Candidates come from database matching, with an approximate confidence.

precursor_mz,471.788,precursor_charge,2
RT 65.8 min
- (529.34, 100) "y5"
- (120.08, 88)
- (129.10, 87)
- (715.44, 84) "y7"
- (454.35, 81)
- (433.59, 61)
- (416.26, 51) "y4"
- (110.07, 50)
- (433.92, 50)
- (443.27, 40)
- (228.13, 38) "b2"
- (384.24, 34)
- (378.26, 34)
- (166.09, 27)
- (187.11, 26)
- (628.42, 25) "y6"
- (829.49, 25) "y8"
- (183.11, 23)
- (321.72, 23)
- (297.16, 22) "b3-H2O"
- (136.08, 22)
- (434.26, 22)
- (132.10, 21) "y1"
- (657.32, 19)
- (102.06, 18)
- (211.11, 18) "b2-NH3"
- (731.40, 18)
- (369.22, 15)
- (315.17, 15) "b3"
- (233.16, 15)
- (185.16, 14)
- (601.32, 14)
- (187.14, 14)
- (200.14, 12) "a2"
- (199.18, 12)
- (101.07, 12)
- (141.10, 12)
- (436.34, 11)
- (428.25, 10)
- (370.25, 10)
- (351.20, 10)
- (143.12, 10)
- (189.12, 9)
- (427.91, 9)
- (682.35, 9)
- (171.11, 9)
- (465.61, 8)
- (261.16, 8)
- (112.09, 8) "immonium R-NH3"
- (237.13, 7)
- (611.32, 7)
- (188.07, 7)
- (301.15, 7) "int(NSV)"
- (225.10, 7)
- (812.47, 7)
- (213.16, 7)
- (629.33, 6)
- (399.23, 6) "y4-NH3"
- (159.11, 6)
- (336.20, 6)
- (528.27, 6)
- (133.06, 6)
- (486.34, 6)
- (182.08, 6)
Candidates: {"LNSVIGRAL": "99%"}
Calculated mass: 941.5658 Da | Intensity explained: 30% | From protein: ATP-dependent RNA helicase DHX30 (DHX30, Q7L2E3) | Residues: 57-65 | Order taken from the database: G6-A8

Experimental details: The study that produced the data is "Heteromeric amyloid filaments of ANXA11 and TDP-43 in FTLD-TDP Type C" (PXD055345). Sample species: Homo sapiens. Experimental condition: material: prefrontal cortex, sarkosyl-insoluble filament extract; clinical group: FTLD-TDP type C; extract: sarkosyl-insoluble, chymotrypsin digest; fraction: 4. Proteins were digested with chymotrypsin. Instrument = Q Exactive Plus; fragmentation = HCD.